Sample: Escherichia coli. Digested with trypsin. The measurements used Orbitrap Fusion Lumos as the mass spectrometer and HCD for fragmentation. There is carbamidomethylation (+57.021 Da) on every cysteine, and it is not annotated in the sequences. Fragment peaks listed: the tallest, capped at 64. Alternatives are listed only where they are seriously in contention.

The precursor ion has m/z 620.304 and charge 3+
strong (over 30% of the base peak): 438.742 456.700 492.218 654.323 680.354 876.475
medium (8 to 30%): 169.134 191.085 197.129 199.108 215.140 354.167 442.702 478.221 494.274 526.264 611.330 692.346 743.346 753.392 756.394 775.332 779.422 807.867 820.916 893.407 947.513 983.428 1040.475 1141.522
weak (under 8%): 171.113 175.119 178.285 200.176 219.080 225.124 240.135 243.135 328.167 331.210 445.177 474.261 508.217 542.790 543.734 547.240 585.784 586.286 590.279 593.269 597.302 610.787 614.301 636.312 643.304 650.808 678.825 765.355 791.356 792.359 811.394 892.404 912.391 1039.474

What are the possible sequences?
SMEKPSDHAPVWATFR
Reliability: firm

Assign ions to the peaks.
169.134 PV-CO internal, 175.119 y1, 191.085 a2, 197.129 PV internal, 219.080 b2, 438.742 y7^2, 456.700 b8^2, 474.261 y8^2, 492.218 b9^2, 494.274 y4, 508.217 PSDHA internal, 542.790 y9^2, 590.279 b11^2, 614.301 p-H2O^3, 680.354 y5, 692.346 y12^2, 756.394 y13^2, 775.332 b7, 779.422 y6, 820.916 y14^2, 876.475 y7, 912.391 b8, 947.513 y8, 983.428 b9

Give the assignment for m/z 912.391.
That's b8 at m/z 912.391, in other words the first 8 residues (SMEKPSDH), charge 1+.

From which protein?
Exodeoxyribonuclease III (xthA, P09030), residues 252 to 267.

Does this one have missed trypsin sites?
Missed cleavages: none.